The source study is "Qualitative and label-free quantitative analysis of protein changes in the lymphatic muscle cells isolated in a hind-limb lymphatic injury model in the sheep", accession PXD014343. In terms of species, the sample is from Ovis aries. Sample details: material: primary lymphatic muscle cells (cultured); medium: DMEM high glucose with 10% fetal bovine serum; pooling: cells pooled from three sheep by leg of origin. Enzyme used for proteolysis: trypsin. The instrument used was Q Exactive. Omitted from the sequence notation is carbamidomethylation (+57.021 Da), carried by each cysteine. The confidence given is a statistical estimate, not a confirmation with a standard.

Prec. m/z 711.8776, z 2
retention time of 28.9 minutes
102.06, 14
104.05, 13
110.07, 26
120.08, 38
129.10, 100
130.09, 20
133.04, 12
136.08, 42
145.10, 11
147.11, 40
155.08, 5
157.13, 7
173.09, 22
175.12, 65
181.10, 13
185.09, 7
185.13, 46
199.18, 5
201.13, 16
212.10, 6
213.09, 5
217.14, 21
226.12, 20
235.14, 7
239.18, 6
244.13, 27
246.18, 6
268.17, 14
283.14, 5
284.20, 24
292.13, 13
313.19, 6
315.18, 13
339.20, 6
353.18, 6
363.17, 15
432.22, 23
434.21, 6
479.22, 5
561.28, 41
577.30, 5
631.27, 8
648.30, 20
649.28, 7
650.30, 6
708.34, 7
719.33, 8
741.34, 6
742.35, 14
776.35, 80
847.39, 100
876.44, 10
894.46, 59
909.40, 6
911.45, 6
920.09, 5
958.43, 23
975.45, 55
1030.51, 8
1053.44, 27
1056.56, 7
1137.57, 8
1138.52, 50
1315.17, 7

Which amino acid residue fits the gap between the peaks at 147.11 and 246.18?
It works out to 99.07, which fits valine (V) (residue mass 99.07).

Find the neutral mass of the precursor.
First m/z − 1.00728, then × 2: 1421.741 Da.

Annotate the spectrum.
E immonium at 102.06; F immonium at 120.08; y_1-H2O+ at 129.10; y_1-NH3+ at 130.09; a_2+ at 145.10; y_1+ at 147.11; b_2-H2O+ at 155.08; b_2+ at 173.09; y_2+ at 246.18; b_3-H2O+ at 268.17; y_8-H2O+ at 876.44; y_8+ at 894.46; b_9-H2O+ at 911.45; b_10+ at 1030.51; y_10+ at 1137.57

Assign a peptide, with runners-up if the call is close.
ATLDKPSSETFVK
ID confidence: 99%

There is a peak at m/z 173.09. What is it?
The ion b_2+ accounts for m/z 173.09: the first 2 residues (AT), charge 1+.